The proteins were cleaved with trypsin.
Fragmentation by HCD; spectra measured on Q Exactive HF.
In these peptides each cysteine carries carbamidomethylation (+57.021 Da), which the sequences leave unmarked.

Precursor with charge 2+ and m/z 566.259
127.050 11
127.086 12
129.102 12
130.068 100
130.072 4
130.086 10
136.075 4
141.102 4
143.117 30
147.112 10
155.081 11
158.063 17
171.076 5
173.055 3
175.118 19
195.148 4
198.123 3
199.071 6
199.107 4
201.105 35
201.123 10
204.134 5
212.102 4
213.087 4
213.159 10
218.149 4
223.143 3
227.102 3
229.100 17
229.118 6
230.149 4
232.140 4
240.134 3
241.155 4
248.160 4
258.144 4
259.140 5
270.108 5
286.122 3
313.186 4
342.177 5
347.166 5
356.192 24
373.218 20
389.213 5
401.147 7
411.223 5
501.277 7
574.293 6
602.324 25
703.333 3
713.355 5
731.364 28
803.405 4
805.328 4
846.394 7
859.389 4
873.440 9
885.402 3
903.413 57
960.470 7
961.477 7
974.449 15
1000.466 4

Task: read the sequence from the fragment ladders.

The precursor, m/z 566.259 with charge state 2+, has neutral mass 1130.503 Da.

y-ion series, C-terminus onward, starting at 19.018 (water plus a proton):
y1 175.118: +156.100 = R
y3 373.218: +198.100 = a gap that fits P + T (order open)
y4 501.277: +128.059 = Q
y5 602.324: +101.047 = T
y6 731.364: +129.040 = E
y7 846.394: +115.030 = D
y8 903.413: +57.019 = G
y9 974.449: +71.036 = A
MH+ minus the last y ion: 157.06 = M with the terminal +26.02

b ions, from the N-terminus, starting at a proton (1.007):
b1 158.063: +157.056 = M with the terminal +26.02
b2 229.100: +71.037 = A
b3 286.122: +57.022 = G
b4 401.147: +115.025 = D

So far the sequence reads (+26.02)-MAGDETQ[gap 198.100]R, with masses in place of the unread parts.

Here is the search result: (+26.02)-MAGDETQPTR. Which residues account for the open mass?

198.100 Da is PT, whose residues add up to 198.100.
Peptide mass: 1130.503 Da (calculated).

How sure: 85%
Explained peaks:
130.068 a1
903.413 y8
201.105 a2
731.364 y6
602.324 y5
356.192 y3-NH3
373.218 y3
175.118 y1
158.063 b1
229.100 b2
974.449 y9
501.277 y4
401.147 b4
846.394 y7
713.355 y6-H2O
259.140 y2-NH3
199.107 PT internal
885.402 y8-H2O
173.055 GD internal
286.122 b3